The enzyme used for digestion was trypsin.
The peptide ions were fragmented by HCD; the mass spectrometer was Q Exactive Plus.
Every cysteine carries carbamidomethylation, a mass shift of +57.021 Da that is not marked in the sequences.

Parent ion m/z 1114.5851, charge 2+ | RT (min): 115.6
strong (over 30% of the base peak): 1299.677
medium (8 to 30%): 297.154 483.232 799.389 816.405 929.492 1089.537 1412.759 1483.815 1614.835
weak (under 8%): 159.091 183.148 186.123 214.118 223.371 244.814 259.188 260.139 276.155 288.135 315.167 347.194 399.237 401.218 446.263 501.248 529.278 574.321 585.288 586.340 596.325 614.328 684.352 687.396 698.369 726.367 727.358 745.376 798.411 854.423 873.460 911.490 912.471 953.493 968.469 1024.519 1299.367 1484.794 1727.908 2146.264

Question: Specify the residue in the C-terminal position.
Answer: Lysine, written K.

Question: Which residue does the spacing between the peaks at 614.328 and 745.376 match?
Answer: The gap equals 131.048 and corresponds to methionine (M), which has a residue mass of 131.040.

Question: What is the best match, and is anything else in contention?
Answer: NVTWLMALPISEGELQVAEK [almost certain, 99%]

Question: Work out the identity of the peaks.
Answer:
* 276.16 = y(2)
* 347.19 = y(3)
* 446.26 = y(4)
* 574.32 = y(5)
* 687.40 = y(6)
* 873.46 = y(8)
* 1089.54 = y(10)
* 1299.68 = y(12)
* 1412.76 = y(13)
* 1483.82 = y(14)
* 1614.84 = y(15)
* 1727.91 = y(16)
* 214.12 = b(2)
* 315.17 = b(3)
* 501.25 = b(4)
* 614.33 = b(5)
* 745.38 = b(6)
* 816.41 = b(7)
* 929.49 = b(8)
* 698.37 = y(13)-17^2
* 297.15 = b(3)-18
* 483.23 = b(4)-18
* 596.33 = b(5)-18
* 727.36 = b(6)-18
* 798.41 = b(7)-18
* 799.39 = b(7)-17
* 911.49 = b(8)-18
* 912.47 = b(8)-17
* 186.12 = a(2)
* 260.14 = int. TW-28
* 288.14 = int. TW
* 401.22 = int. TWL
* 159.09 = W immonium

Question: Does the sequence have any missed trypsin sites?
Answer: Zero.

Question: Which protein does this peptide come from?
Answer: Immunity protein YqcF (yqcF, P45941, Bacillus subtilis), residues 147 to 166.

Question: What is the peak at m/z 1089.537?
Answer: The identity of the m/z 1089.537 peak is y(10): the last 10 residues (SEGELQVAEK), charge 1+.